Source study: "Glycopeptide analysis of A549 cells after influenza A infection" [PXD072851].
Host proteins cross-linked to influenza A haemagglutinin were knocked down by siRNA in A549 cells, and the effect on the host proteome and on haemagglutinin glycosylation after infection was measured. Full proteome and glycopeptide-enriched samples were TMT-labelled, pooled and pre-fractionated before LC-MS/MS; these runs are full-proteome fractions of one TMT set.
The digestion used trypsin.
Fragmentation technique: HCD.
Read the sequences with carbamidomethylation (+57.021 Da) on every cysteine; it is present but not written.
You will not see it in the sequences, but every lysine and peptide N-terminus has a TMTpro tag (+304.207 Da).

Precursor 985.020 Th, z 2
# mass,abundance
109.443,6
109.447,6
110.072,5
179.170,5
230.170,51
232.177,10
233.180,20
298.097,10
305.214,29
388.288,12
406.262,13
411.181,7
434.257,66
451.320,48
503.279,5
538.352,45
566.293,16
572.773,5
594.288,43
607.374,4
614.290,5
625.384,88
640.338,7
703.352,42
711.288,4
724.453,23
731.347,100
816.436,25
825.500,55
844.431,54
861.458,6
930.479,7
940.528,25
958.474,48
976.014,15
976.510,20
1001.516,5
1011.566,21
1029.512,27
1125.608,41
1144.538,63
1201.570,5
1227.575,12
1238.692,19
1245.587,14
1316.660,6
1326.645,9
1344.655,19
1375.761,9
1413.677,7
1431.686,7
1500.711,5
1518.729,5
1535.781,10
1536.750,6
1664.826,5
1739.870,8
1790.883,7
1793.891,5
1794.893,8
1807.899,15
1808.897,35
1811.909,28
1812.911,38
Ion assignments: 451.320 y1 +K; 538.352 y2 +S; 625.384 y3 +S; 724.453 y4 +V; 825.500 y5 +T; 940.528 y6 +D; 1011.566 y7 +A; 1125.608 y8 +N; 1238.692 y9 +L; 1375.761 y10 +H; 1535.781 y11 +C; 434.257 b1 +E; 594.288 b2 +C; 731.347 b3 +H; 844.431 b4 +L; 958.474 b5 +N; 1029.512 b6 +A; 1144.538 b7 +D; 572.773 b7²⁺; 1245.587 b8 +T; 1344.655 b9 +V; 1431.686 b10 +S; 1518.729 b11 +S; 607.374 y3-H2O; 1227.575 b8-H2O; 614.290 b8-H2O²⁺; 1326.645 b9-H2O; 1413.677 b10-H2O; 1500.711 b11-H2O; 406.262 a1; 566.293 a2; 703.352 a3; 816.436 a4; 930.479 a5; 1001.516 a6; 1316.660 a9; 976.014 precursor-H2O²⁺; 976.510 precursor-NH3²⁺; 298.097 internal CH; 411.181 internal CHL; 110.072 imm(H); 305.214 cleaved tag
Best candidate: ECHLNADTVSSK
Chance of being right: 99%
Modifications: only the fixed ones
Elemental formula: C70[13C]14H139N19[15N]4O28S
Share of listed intensity explained: 79%
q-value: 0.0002
Protein: AP-2 complex subunit beta (AP2B1, P63010)
Organism: Homo sapiens
Residues whose order the peaks leave open: none